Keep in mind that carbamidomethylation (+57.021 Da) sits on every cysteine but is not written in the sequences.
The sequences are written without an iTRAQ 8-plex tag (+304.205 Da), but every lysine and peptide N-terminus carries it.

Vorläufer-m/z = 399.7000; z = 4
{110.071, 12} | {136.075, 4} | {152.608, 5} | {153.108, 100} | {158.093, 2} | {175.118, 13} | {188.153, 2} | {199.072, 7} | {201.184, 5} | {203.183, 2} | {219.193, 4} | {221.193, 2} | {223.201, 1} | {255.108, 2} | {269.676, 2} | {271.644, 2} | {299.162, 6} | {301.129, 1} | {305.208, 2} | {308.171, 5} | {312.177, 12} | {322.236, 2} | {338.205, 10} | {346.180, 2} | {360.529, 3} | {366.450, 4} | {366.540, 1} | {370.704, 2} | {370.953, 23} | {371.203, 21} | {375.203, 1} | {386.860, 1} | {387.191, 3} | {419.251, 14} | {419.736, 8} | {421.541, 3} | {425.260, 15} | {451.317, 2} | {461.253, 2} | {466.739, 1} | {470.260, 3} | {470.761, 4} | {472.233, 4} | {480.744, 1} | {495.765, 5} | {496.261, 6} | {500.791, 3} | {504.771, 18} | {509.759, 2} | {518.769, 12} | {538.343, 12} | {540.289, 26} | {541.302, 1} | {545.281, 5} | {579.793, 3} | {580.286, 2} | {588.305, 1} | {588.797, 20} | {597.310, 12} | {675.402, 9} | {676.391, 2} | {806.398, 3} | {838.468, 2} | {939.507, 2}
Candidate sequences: {"NAS(+79.97)TYHLLHR": 0.75, "NAST(+79.97)YHLLHR": 0.10}
Too few site-determining ions to place the modification firmly.
Ions assigned, assuming the first: 175.118 (y1 +R), 312.177 (y2 +H), 425.260 (y3 +L), 538.343 (y4 +L), 269.676 (y4^2), 675.402 (y5 +H), 338.205 (y5^2), 838.468 (y6 +Y), 419.736 (y6^2), 939.507 (y7 +T), 470.260 (y7^2), 419.251 (b1 +N), 158.093 (y1-NH3), 461.253 (y7-H2O^2), 504.771 (y8-H3PO4^2), 540.289 (y9-H3PO4^2), 480.744 (b6-H3PO4^2), 110.071 (Imm-H), 136.075 (Imm-Y)

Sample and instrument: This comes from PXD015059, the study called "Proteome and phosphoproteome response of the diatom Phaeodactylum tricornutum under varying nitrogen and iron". Source species: Phaeodactylum tricornutum. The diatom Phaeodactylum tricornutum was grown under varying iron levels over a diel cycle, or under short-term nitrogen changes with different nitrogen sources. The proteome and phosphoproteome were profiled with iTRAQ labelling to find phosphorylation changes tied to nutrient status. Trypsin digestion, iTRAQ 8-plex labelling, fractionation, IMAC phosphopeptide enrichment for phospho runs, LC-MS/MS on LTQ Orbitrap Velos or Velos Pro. Conditions of this sample: material: cells. Digestion enzyme: trypsin. What were the spectra measured on? LTQ Orbitrap Velos.